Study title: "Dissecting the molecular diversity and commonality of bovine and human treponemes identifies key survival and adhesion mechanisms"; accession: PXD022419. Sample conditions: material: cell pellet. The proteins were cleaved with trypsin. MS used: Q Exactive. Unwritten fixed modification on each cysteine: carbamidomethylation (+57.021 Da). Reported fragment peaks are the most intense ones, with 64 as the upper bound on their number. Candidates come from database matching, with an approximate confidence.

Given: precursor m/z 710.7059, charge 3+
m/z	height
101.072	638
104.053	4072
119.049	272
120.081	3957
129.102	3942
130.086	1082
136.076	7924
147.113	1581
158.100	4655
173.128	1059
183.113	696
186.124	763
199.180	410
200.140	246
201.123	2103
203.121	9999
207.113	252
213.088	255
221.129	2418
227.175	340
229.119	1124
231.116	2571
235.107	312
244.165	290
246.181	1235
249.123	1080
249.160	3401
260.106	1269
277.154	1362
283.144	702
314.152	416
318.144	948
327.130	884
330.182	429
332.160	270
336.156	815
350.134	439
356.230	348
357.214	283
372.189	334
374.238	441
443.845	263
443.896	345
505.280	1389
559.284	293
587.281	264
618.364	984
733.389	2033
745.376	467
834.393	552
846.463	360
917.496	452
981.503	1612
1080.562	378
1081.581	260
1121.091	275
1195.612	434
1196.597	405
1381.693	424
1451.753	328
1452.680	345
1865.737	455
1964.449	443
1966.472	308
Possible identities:
- MVTFSLAGKDYAIDIMQVK (almost certain, 99%)
Modifications: none; Calculated mass: 2129.0901 Da; Precursor mass error: +2.7 ppm; Bond coverage: 13 of 18; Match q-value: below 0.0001; From protein: CheR methyltransferase, SAM binding domain protein (cheR, A0A0B7GXL6); Stretches of unproven order: M1-V2, F4-L6, A7-K9
Identified fragments: a2 at 203.121, Imm-Y at 136.076, Imm-M at 104.053, Imm-F at 120.081, y1-H2O at 129.102, b2 at 231.116, internal TF-CO at 221.129, internal VT at 201.123, y6 at 733.389, y1 at 147.113, y4 at 505.280, internal MQ at 260.106, y2 at 246.181, internal ID at 229.119, y1-NH3 at 130.086, internal TF at 249.123, internal VT-CO at 173.128, y5 at 618.364, internal TFS-H2O at 318.144, internal TFS at 336.156, internal GK at 186.124, internal VT-H2O at 183.113, Imm-Q at 101.072, y8 at 917.496, y3 at 374.238, internal DYA at 350.134, y10 at 1195.612, b3-H2O at 314.152, y9 at 1080.562, y7 at 846.463, y3-H2O at 356.230, internal AGKD at 372.189, y13 at 1451.753, internal FS at 235.107, y3-NH3 at 357.214, b3 at 332.160, internal FS-CO at 207.113